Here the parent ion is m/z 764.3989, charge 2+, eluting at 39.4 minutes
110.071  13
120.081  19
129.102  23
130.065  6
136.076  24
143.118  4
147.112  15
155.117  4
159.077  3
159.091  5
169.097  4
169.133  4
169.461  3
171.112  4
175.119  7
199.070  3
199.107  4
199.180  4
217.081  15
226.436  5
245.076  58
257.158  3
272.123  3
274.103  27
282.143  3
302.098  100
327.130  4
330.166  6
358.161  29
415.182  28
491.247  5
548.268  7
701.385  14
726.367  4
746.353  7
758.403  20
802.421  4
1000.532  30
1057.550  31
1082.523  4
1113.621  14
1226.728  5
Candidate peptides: {"[Carbamidomethyl]-DEILPTTPISEQK": 0.50, "D[Carbamidomethyl]EILPTTPISEQK": 0.10, "DE[Carbamidomethyl]ILPTTPISEQK": 0.10}
Precursor neutral mass: 1526.783 Da
Peaks accounted for, assuming the first: 129.102 (y1-18), 147.112 (y1), 171.112 (internal PT-28), 199.070 (internal SE-18), 199.107 (internal PT), 217.081 (internal SE), 274.103 (a2), 302.098 (b2), 330.166 (internal ISE), 415.182 (b3), 491.247 (y4), 701.385 (y6), 726.367 (b6), 802.421 (y7), 1000.532 (y9), 1113.621 (y10)

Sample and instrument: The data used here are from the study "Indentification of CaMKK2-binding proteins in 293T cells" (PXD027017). Sample organism: Homo sapiens. Sample conditions: strain: HEK293T; material: cells; genotype: Flag empty vector; treatment: pull-down control (Flag empty vector); extract: anti-Flag immunoprecipitate. The digestion used trypsin. Fragmentation: HCD; instrument: Q Exactive.